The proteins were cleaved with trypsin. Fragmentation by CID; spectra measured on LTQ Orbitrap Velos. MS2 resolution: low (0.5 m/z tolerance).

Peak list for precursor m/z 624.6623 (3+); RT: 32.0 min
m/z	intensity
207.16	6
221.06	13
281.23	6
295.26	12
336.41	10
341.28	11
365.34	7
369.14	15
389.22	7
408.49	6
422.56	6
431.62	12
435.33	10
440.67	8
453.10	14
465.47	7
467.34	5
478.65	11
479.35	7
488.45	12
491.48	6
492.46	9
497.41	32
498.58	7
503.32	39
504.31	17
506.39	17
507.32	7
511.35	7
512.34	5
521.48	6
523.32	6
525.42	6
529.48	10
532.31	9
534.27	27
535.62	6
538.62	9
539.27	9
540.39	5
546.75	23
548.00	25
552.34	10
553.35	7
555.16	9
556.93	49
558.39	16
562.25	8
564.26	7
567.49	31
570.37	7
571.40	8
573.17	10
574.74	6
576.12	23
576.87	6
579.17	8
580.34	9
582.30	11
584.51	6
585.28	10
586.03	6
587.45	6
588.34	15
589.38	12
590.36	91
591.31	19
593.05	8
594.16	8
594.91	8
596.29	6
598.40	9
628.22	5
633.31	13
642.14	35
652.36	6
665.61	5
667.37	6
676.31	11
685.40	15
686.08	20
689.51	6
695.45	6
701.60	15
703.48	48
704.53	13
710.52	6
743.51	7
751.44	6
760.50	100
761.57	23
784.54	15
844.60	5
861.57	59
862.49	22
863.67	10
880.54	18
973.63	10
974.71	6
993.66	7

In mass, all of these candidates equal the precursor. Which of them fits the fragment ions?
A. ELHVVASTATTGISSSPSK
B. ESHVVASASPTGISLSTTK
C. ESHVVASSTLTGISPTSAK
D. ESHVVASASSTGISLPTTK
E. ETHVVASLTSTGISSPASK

C, sequence ESHVVASSTLTGISPTSAK.

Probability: 99%
Peak annotations:
mz,ion
503.32,y5+
590.36,y6+
703.48,y7+
760.50,y8+
861.57,y9+
431.62,y9++
538.62,y11++
552.34,b5+
506.39,b10++
556.93,b11++
585.28,b12++
642.14,b13++
784.54,b16++
389.22,y4-NH3+
497.41,b10-H2O++
548.00,b11-H2O++
685.40,b14++ or y7-H2O+
504.31,y5+ isotope
591.31,y6+ isotope
704.53,y7+ isotope
761.57,y8+ isotope
862.49,y9+ isotope